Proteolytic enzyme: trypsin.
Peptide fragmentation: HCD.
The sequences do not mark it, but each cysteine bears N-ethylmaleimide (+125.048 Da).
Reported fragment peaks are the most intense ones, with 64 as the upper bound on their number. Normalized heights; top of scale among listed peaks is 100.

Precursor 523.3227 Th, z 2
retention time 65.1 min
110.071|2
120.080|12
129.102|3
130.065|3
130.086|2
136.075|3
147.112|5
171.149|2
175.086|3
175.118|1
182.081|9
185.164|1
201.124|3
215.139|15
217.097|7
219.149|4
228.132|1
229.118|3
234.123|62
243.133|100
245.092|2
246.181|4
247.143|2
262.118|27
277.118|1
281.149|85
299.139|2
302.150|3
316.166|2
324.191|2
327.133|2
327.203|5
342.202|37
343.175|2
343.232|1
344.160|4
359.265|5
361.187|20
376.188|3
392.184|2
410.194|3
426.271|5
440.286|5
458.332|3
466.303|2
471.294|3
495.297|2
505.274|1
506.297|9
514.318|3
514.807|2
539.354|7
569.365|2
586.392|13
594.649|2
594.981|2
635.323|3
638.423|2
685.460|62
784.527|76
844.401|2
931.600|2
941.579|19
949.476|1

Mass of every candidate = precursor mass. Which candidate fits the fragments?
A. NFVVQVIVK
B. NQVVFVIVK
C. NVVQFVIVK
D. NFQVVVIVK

It's A: NFVVQVIVK. Matched b and y ion counts: 12 for A, 6 for B, 6 for C and 8 for D.

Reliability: 0.99
Identified fragments: {"784.527": "y7", "685.460": "y6", "234.123": "a2", "262.118": "b2", "361.187": "b3", "586.392": "y5", "120.080": "imm F", "147.112": "y1", "327.203": "VVQ internal", "426.271": "VVQV internal", "440.286": "VQVI internal", "359.265": "y3", "219.149": "FV-CO internal", "344.160": "b3-NH3", "246.181": "y2", "458.332": "y4", "514.318": "parent-H2O++", "129.102": "y1-H2O", "247.143": "FV internal", "343.175": "b3-H2O", "931.600": "y8", "130.086": "y1-NH3", "514.807": "parent-NH3++", "245.092": "b2-NH3", "569.365": "y5-NH3", "466.303": "y8++", "228.132": "VQ internal", "343.232": "y6++"}